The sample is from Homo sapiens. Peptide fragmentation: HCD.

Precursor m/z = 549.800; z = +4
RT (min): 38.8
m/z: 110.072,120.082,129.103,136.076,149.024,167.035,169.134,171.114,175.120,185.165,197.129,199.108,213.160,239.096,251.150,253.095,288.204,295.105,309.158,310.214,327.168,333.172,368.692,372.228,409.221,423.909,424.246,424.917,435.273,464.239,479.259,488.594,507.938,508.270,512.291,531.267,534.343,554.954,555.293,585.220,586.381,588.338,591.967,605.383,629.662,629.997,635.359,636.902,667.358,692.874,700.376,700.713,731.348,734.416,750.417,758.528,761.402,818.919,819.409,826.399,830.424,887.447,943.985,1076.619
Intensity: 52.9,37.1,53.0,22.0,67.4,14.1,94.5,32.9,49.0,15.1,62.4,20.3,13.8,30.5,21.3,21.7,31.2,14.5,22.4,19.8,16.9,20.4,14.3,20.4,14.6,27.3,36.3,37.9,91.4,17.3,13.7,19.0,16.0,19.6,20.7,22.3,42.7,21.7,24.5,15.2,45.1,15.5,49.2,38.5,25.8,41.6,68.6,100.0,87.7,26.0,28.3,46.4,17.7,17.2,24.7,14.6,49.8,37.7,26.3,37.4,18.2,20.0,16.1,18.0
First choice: PVLLHDHDERLHEAVFLR
Assignment confidence: 99%
Alternatives: n/a
PTMs: none; Formula: C99H154N30O27; Calculated monoisotopic mass: 2195.1600 Da; Share of listed intensity explained: 63%; Bonds covered: 14 of 17; Protein: Aminoacylase-1 (ACY1, Q03154); Precursor neutral mass: 2195.171 Da
Ions assigned: [(110.072, "Imm-H"), (120.082, "Imm-F"), (169.134, "a2"), (171.114, "int. AV"), (175.120, "y1"), (185.165, "int. VL-CO"), (197.129, "b2"), (213.160, "int. VL"), (251.150, "int. LH"), (253.095, "int. HD"), (288.204, "y2"), (310.214, "b3"), (423.909, "y10+++"), (424.246, "y10+++ 13C"), (435.273, "y3"), (464.239, "b8++"), (507.938, "y12+++"), (508.270, "y12+++ 13C"), (534.343, "y4"), (554.954, "b14+++"), (555.293, "b14+++ 13C"), (591.967, "y14+++"), (605.383, "y5"), (629.662, "y15+++"), (629.997, "y15+++ 13C"), (635.359, "y10++"), (667.358, "y16+++"), (692.874, "y11++"), (700.376, "y17+++"), (700.713, "y17+++ 13C"), (734.416, "y6"), (761.402, "y12++"), (818.919, "y13++"), (887.447, "y14++"), (943.985, "y15++")]